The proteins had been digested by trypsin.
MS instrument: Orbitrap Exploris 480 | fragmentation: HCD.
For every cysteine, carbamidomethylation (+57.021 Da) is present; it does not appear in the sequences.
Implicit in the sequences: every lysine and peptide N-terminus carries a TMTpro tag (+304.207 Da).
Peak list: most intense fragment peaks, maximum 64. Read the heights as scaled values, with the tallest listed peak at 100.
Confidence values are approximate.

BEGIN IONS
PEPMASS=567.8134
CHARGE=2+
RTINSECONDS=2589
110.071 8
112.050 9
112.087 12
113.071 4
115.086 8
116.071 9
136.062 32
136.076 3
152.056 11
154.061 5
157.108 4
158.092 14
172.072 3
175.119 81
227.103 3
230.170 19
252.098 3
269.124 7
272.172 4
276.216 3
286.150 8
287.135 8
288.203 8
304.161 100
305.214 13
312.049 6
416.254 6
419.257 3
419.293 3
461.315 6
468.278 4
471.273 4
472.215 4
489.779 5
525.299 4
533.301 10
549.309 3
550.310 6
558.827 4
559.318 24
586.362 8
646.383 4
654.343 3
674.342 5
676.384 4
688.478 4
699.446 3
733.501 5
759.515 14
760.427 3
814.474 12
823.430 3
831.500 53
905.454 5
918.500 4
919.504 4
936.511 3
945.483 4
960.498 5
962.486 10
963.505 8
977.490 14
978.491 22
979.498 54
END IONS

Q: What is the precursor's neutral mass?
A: 1133.612 Da, obtained as 2 × (m/z − 1.00728).

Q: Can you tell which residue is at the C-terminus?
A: Arginine, written R.

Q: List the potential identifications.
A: {"NNLNAER": "99%"}

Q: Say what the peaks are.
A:
- immonium R-NH3, 112.09
- y1-H2O, 157.11
- y1-NH3, 158.09
- y1, 175.12
- y2-H2O, 286.15
- y2-NH3, 287.14
- y2, 304.16
- intact tag, 305.21
- b1, 419.26
- y4-NH3, 472.22
- b2, 533.30
- b3, 646.38
- b4, 760.43
- b6, 960.50

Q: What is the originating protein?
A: Adenomatous polyposis coli protein (APC, P25054), residues 1797 to 1803.

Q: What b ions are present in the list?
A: b1, b2, b3, b4 and b6.